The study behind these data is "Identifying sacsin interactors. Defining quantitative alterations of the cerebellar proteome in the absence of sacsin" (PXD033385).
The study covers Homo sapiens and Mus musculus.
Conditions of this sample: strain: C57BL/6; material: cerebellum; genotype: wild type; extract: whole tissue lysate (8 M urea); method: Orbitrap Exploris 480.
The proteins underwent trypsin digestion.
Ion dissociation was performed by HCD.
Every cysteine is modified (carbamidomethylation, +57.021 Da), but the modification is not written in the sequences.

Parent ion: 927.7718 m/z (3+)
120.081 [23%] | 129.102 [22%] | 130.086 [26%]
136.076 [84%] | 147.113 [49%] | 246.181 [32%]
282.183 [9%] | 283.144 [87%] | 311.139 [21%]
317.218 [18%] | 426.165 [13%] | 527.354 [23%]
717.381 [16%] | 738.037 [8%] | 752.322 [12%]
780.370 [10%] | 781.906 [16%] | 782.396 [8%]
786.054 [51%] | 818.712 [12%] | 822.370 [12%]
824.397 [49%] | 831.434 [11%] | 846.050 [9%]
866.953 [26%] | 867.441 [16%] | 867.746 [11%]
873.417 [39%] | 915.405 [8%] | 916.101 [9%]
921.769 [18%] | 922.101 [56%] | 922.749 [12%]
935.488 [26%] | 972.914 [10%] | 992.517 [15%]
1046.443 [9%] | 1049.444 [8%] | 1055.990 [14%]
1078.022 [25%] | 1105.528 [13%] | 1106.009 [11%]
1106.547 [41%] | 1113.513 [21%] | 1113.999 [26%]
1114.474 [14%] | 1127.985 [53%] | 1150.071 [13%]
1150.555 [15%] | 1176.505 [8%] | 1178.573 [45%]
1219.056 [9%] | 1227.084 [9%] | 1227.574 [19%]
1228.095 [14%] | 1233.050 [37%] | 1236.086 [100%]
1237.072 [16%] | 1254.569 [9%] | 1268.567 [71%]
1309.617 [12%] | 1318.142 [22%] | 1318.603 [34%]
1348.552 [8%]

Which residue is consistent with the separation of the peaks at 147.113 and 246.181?
The peaks are 99.068 apart, matching valine (V) with residue mass 99.068.

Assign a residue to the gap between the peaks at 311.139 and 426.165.
The match is aspartate (D): gap 115.026, residue mass 115.027.

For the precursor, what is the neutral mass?
Take the m/z, subtract 1.00728, multiply what remains by 3, and you get 2780.294 Da.

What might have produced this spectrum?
{"YFDGSGGNNHAVEHYRETGYPLAVK": "secure"}

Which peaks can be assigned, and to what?
| m/z | ion |
|---|---|
| 120.08 | immonium F |
| 129.10 | y1-H2O |
| 130.09 | y1-NH3 |
| 136.08 | immonium Y |
| 147.11 | y1 |
| 246.18 | y2 |
| 282.18 | int. PLA |
| 283.14 | a2 |
| 311.14 | b2 |
| 317.22 | y3 |
| 426.17 | b3 |
| 527.35 | y5 |
| 717.38 | y12++ |
| 781.91 | y13++ |
| 786.05 | y22+++ |
| 824.40 | y23+++ |
| 831.43 | y14++ |
| 866.95 | y15++ |
| 873.42 | y24+++ |
| 921.77 | prec-H2O+++ |
| 922.10 | prec-NH3+++ |
| 935.49 | y16++ |
| 1046.44 | b19++ |
| 1106.55 | y20++ |
| 1127.99 | b20++ |
| 1150.07 | y21++ |
| 1176.51 | b21++ |
| 1178.57 | y22++ |
| 1227.08 | y23-H2O++ |
| 1227.57 | y23-NH3++ |
| 1233.05 | b22++ |
| 1236.09 | y23++ |
| 1268.57 | b23++ |
| 1309.62 | y24++ |
| 1348.55 | b13 |